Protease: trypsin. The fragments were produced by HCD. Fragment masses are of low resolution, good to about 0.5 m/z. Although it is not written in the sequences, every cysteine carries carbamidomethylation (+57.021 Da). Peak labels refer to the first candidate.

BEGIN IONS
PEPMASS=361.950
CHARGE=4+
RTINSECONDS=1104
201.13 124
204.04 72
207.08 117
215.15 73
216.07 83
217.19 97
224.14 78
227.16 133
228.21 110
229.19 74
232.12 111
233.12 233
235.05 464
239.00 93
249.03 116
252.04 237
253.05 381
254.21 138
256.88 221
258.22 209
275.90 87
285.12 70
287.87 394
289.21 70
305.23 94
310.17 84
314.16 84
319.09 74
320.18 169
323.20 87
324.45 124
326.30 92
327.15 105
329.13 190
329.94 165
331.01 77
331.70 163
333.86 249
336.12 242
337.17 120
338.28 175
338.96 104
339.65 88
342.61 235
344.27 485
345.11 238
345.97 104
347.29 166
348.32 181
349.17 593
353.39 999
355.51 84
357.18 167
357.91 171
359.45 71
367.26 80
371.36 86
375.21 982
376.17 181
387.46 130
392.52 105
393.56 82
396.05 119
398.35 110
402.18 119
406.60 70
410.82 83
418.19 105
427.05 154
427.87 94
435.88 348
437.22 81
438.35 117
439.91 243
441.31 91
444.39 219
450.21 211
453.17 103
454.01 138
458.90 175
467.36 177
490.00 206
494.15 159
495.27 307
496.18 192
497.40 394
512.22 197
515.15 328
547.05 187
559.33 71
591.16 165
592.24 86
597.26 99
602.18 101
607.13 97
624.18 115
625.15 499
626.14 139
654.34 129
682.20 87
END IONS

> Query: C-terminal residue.
Arginine, R.

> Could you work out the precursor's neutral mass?
1443.771 Da, where the mass equals 4 times (m/z − 1.00728).

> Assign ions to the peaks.
ion	m/z
y3 +SLR	375.21
y4 +H	512.22
y5 +I	625.15
y7^2+ +RP	439.91
y8^2+ +D	497.40
b2 +NH	252.04
b7^2+	410.82
b8^2+ +I	467.36
a2	224.14
y3 13C	376.17
y5 13C	626.14

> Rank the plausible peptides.
1) NHTVDRPIHSLR, probability 0.99